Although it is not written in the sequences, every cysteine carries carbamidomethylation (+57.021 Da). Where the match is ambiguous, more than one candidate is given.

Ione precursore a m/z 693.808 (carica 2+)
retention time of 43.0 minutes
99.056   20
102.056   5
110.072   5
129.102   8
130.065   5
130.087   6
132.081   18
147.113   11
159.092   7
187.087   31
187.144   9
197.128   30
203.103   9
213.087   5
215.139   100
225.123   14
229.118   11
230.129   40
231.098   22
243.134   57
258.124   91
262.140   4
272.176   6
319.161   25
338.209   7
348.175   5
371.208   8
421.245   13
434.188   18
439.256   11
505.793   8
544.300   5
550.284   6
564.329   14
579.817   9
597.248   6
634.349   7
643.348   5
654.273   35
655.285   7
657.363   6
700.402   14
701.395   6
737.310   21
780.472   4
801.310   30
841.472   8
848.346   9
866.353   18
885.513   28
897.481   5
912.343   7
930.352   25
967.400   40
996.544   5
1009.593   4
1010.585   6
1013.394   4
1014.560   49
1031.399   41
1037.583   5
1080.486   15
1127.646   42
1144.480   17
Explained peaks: 147.113 (y1); 262.140 (y2); 319.161 (y3); 434.188 (y4); 597.248 (y5); 654.273 (y6); 801.310 (y7); 930.352 (y8); 1031.399 (y9); 1144.480 (y10); 243.134 (b2); 129.102 (y1-H2O); 130.087 (y1-NH3); 737.310 (y7-CH4SO); 866.353 (y8-CH4SO); 912.343 (y8-H2O); 967.400 (y9-CH4SO); 1013.394 (y9-H2O); 1080.486 (y10-CH4SO); 225.123 (b2-H2O); 338.209 (b3-H2O); 439.256 (b4-H2O); 102.056 (a1); 215.139 (a2)
Suggested sequence: ELLTEM[Oxidation]GYDGDK (99%)
PTMs: oxidation on M6; Calculated monoisotopic mass: 1385.6021 Da; Matched intensity: 47%; Bond coverage: 10 of 11; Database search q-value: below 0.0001; Precursor neutral mass: 1385.601 Da

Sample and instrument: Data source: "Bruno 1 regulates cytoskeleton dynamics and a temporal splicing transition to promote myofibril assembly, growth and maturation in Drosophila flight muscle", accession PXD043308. The sample originates from Drosophila melanogaster. Sample conditions: material: flight muscle. The peptides result from digestion with trypsin. The instrument was Q Exactive HF, and the fragmentation method was HCD.